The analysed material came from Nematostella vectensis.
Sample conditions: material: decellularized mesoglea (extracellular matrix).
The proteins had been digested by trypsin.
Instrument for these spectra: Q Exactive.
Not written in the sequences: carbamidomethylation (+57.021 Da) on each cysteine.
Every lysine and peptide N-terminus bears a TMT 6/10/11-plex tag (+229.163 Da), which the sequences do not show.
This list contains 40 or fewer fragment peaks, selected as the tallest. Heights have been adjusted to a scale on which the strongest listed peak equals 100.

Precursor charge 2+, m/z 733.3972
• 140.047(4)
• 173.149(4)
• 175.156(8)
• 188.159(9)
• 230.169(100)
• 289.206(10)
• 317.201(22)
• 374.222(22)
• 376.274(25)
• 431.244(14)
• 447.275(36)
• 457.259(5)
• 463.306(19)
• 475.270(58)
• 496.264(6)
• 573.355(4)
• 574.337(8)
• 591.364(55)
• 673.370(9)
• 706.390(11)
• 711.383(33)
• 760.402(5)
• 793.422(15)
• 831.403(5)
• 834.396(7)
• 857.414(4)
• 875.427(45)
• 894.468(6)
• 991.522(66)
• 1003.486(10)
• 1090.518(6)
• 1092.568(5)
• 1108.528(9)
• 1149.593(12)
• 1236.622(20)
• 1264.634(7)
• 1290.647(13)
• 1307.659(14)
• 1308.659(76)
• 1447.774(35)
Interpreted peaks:
mz,ion
376.27,y1+ +K
463.31,y2+ +S
591.36,y3+ +Q
706.39,y4+ +D
793.42,y5+ +S
894.47,y6+ +T
991.52,y7+ +P
496.26,y7++
1092.57,y8+ +T
1149.59,y9+ +G
317.20,b1+ +S
374.22,b2+ +G
475.27,b3+ +T
673.37,b5+ +PT
760.40,b6+ +S
875.43,b7+ +D
1003.49,b8+ +Q
1090.52,b9+ +S
573.36,y3-H2O+
574.34,y3-NH3+
457.26,b3-H2O+
857.41,b7-H2O+
289.21,a1+
447.28,a3+
230.17,whole tag
Top candidate: SGTPTSDQSK (confidence 99%)
Modified residues: only the fixed ones; Theoretical neutral mass: 1464.7826 Da; Precursor error: -1.9 ppm; Intensity explained: 69%; Bonds covered: 9 of 9; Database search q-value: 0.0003; Protein match: Tetraspanin (NEMVEDRAFT_v1g169263, A7SDC9); Residues the ladder does not order: none